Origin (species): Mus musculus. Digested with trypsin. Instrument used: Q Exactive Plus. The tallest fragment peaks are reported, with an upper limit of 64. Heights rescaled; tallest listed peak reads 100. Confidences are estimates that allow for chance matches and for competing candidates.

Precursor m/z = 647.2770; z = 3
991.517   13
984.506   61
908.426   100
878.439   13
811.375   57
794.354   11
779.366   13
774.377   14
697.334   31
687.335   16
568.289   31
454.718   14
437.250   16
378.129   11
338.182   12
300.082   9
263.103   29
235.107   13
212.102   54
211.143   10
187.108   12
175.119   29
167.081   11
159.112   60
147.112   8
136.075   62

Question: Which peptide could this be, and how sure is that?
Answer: FDYAFDDSAPNEMVYR (prob. 0.99)

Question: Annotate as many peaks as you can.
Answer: 136.075 (immonium Y) | 175.119 (y1) | 212.102 (internal PN) | 235.107 (a2) | 263.103 (b2) | 338.182 (y2) | 378.129 (internal FDD) | 437.250 (y3) | 454.718 (y7 2+) | 568.289 (y4) | 697.334 (y5) | 794.354 (y6-NH3) | 811.375 (y6) | 908.426 (y7)

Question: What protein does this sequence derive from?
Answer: Kinesin-like protein KIF2A (Kif2a, P28740), residues 275 to 290.

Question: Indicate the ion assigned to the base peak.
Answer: m/z 908.426 is identified as y7, representing the last 7 residues (PNEMVYR), charge 1+.

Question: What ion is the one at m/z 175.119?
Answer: The peak at m/z 175.119 is the ion y1, which here means the last residue (R), charge 1+.